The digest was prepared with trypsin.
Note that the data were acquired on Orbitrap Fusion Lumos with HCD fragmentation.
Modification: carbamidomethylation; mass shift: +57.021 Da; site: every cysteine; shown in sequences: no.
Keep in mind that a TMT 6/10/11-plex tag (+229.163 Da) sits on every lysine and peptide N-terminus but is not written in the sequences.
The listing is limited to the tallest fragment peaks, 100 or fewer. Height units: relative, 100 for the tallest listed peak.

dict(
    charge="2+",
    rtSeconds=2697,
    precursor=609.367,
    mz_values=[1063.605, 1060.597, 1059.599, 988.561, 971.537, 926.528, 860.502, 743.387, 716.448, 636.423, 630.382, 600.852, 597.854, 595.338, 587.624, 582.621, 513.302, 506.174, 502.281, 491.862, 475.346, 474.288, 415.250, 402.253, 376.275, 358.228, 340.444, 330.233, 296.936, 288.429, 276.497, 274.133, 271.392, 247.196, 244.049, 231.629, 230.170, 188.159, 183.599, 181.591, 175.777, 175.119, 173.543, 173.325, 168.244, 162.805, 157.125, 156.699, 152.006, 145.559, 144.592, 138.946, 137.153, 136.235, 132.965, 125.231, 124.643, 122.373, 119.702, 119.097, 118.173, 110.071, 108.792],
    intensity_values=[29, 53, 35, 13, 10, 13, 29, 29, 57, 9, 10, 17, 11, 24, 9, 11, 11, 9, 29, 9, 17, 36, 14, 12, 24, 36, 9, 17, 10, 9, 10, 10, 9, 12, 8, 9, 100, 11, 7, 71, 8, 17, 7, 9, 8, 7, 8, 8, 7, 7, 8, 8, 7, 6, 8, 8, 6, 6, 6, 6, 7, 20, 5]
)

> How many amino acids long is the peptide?
It contains 8 residues.

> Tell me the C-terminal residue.
Lysine, i.e. K.

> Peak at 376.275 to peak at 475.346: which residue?
For a gap of 99.071, the match is valine (V), with residue mass 99.068.

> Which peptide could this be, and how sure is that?
QGSPGSVK
Confidence: 0.90
Close rivals: none close

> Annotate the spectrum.
230.170 whole tag; 330.233 a1; 358.228 b1; 376.275 y1; 415.250 b2; 474.288 a3; 475.346 y2; 502.281 b3; 600.852 p-NH3^2+; 716.448 y5; 743.387 b6; 860.502 y7

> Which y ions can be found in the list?
y1, y2, y5 and y7.

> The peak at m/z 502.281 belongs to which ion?
Ion: b3. m/z: 502.281. Corresponds to the first 3 residues (QGS), charge 1+.